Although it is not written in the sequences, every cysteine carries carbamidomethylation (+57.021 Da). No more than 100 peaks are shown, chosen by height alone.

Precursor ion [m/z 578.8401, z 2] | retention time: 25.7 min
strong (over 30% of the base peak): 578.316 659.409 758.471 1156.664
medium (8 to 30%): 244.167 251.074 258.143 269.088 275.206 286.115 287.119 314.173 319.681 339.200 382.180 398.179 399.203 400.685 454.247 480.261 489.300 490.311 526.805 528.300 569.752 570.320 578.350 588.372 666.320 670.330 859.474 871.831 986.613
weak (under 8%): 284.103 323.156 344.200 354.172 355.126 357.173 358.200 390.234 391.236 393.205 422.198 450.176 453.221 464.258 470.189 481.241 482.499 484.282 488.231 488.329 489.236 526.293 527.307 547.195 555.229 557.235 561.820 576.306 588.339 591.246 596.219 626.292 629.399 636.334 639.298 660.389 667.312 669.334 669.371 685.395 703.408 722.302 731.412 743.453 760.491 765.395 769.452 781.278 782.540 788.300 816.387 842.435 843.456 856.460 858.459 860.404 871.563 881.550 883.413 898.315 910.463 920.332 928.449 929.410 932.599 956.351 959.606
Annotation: 275.21 y2+ | 390.23 y3+ | 489.30 y4+ | 588.37 y5+ | 659.41 y6+ | 758.47 y7+ | 871.56 y8+ | 286.12 b3+ | 399.20 b4+ | 269.09 b3-NH3+ | 480.26 b5-H2O+ | 481.24 b5-NH3+ | 570.32 parent-NH3++ | 1156.66 parent+ | 314.17 VVD internal | 287.12 b3+ isotope
Ranked matches:
1. NGNIVAVVDKK	99%
PTMs: none
Elemental formula: C50H89N15O16
Theoretical neutral mass: 1155.6612 Da
Precursor mass error: +3.9 ppm
Backbone bonds with an ion: 7 of 10
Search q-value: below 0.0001
Measured neutral mass: 1155.666 Da
Order not shown by the fragments: N1-N3

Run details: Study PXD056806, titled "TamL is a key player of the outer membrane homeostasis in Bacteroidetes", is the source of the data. Sample from Flavobacterium johnsoniae. The protein sample was treated with trypsin for digestion. Tandem mass spectra were obtained on timsTOF Pro.